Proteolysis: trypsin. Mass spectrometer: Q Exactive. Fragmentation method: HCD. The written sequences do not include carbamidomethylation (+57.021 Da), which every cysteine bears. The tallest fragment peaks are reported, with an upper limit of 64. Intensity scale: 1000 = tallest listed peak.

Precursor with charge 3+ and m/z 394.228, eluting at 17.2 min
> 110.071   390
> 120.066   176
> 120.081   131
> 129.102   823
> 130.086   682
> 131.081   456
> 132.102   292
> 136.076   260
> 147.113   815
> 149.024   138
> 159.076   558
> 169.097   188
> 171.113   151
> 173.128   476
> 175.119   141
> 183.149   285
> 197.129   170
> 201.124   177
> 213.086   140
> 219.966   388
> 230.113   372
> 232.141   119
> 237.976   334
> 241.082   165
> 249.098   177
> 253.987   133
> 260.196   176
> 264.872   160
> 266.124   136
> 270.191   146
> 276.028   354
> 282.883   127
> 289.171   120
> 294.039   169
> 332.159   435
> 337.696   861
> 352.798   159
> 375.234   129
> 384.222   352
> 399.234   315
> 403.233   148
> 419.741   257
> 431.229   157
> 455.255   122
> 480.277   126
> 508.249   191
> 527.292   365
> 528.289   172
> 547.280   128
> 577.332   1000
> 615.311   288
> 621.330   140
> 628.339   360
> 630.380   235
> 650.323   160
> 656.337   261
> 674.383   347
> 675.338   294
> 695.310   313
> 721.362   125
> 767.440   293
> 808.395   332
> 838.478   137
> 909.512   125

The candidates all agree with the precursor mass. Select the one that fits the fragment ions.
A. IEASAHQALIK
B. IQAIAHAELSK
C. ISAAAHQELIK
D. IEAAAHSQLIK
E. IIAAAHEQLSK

Best fit: C
The number of matched b and y ions is 3 for A, 1 for B, 11 for C, 3 for D and 1 for E.

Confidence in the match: 0.99
Marked peaks: 129.102 y1-H2O | 147.113 y1 | 130.086 y1-NH3 | 173.128 a2 | 110.071 H immonium | 230.113 SAA internal | 384.222 y6²⁺ | 808.395 b8 | 767.440 y6 | 419.741 y7²⁺ | 630.380 y5 | 508.249 HQEL internal | 201.124 b2 | 260.196 y2 | 838.478 y7 | 909.512 y8 | 455.255 y8²⁺